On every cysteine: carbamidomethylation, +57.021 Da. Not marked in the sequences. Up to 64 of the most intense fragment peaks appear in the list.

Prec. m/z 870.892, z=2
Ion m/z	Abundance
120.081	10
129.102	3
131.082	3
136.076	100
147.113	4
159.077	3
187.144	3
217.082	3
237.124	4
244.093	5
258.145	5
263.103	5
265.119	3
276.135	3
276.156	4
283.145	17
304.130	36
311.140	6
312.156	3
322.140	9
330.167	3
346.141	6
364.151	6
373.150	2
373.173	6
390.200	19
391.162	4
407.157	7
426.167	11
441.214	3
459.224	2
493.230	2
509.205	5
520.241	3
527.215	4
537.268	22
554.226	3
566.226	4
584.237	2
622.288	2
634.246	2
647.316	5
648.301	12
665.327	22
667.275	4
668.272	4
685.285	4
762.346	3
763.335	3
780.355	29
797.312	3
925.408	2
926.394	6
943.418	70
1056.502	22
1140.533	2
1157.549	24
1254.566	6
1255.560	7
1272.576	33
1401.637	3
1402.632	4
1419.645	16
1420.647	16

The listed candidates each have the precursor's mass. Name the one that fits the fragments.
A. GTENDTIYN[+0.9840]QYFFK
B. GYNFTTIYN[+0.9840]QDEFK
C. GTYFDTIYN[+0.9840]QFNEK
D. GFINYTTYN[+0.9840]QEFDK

C, namely GTYFDTIYN[+0.9840]QFNEK. Looking at matched b and y ions, we get 2 for A, 1 for B, 15 for C and 1 for D.

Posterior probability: 99%
Ion assignments: 147.113 = y1; 276.156 = y2; 390.200 = y3; 537.268 = y4; 665.327 = y5; 780.355 = y6; 943.418 = y7; 1056.502 = y8; 1157.549 = y9; 1272.576 = y10; 1419.645 = y11; 159.077 = b2; 322.140 = b3; 584.237 = b5; 685.285 = b6; 129.102 = y1-H2O; 258.145 = y2-H2O; 373.173 = y3-NH3; 520.241 = y4-NH3; 647.316 = y5-H2O; 648.301 = y5-NH3; 762.346 = y6-H2O; 763.335 = y6-NH3; 925.408 = y7-H2O; 926.394 = y7-NH3; 1140.533 = y9-NH3; 1254.566 = y10-H2O; 1255.560 = y10-NH3; 1401.637 = y11-H2O; 1402.632 = y11-NH3; 304.130 = b3-H2O; 566.226 = b5-H2O; 667.275 = b6-H2O; 131.082 = a2; 217.082 = int. DT; 237.124 = int. TY-CO; 244.093 = int. N[+0.9840]Q; 263.103 = int. FD; 265.119 = int. TY; 276.135 = int. QF; 283.145 = int. YF-CO; 311.140 = int. YF; 312.156 = int. DTI-H2O; 330.167 = int. DTI; 346.141 = int. FDT-H2O; 364.151 = int. FDT; 391.162 = int. N[+0.9840]QF; 407.157 = int. YN[+0.9840]Q; 426.167 = int. YFD; 493.230 = int. DTIY; 527.215 = int. TYFD; 554.226 = int. YN[+0.9840]QF; 120.081 = imm F; 136.076 = imm Y; 1420.647 = y11 isotope